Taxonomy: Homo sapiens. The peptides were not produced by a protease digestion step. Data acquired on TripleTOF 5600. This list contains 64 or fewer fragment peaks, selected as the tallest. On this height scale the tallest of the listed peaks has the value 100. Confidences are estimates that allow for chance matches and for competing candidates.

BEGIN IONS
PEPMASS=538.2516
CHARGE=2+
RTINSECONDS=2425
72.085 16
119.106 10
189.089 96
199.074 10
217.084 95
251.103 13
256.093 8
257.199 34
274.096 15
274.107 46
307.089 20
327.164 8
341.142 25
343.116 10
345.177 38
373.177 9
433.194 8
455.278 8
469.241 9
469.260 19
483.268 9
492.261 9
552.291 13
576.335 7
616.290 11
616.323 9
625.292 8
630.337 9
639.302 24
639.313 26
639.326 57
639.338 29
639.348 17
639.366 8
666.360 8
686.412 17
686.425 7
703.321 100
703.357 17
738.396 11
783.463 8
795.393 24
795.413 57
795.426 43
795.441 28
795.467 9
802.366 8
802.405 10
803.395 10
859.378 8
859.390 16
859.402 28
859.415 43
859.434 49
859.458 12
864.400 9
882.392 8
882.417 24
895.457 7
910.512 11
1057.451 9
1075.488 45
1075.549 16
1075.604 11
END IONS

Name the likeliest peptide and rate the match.
SEGVSM[+15.9949]RFF
Match probability: 99%
Next best: none close

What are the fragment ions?
189.089 a2 | 199.074 b2-H2O | 217.084 b2 | 256.093 b3-H2O | 274.107 b3 | 373.177 b4 | 469.260 y3 | 616.290 y4 | 703.321 y5 | 738.396 y6-CH4SO | 795.426 y7-CH4SO | 802.405 y6 | 859.415 y7

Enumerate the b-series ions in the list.
b2, b3 and b4.